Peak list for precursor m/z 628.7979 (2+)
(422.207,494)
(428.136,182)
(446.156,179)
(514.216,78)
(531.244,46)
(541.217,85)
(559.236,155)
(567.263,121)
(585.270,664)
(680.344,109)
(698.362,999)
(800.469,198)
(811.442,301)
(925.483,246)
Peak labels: 698.362 -> y5+, 585.270 -> y4+, 422.207 -> y3+, 811.442 -> y6+, 925.483 -> y7+, 428.136 -> b4-H2O+, 446.156 -> b4+, 559.236 -> b5+, 567.263 -> y4-H2O+, 680.344 -> y5-H2O+, 531.244 -> a5+
Leading candidate: DDTNILYTC(pam)K (favoured)
Observed mass: 1255.581 Da

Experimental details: Sample origin: Arabidopsis thaliana. Sample conditions: material: rosette leaf, StrepTactin affinity eluate. Proteins were subjected to digestion with trypsin. The mass spectrometer was Q Exactive.